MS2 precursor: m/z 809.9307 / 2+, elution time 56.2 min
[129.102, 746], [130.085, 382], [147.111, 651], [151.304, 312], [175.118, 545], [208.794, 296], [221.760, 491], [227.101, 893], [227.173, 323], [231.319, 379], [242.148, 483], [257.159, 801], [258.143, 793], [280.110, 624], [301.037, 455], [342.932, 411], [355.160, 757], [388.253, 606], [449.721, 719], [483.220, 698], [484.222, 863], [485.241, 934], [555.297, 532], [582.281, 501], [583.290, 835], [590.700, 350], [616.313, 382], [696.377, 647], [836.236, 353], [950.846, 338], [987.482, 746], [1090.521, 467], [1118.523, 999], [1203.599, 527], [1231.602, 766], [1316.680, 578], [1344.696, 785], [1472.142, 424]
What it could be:
1. RYSPPEVSAMILQK, probability 0.90
PTMs: none
Theoretical neutral mass: 1617.8549 Da
Matched intensity: 47%
Backbone bonds with an ion: 5 of 13
Source protein: Chaperone protein DnaK (dnaK, A0A0K2GDF1)
Location: 109-122
Order not shown by the fragments: R1-A9
Peaks accounted for:
- 1118.523: b10
- 485.241: b9-H2O 2+
- 583.290: b5-H2O
- 257.159: y2-H2O
- 258.143: y2-NH3
- 1344.696: b12
- 1231.602: b11
- 129.102: y1-H2O
- 987.482: b9
- 449.721: b8-H2O 2+
- 147.111: y1
- 388.253: y3
- 1090.521: a10
- 616.313: b11 2+
- 130.085: y1-NH3

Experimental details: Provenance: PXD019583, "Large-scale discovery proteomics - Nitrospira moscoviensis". Organism: Nitrospira moscoviensis. Sample details: run type: fraction series; strain: M-1; genome: NZ_CP011801.1; material: cells; medium: NOB mineral salts medium with nitrite; setting: membrane bioreactor, steady state; extract: soluble protein fraction, high pH reversed-phase fractionated; fraction: high pH fraction 5. Protease: trypsin. Instrument: Q Exactive.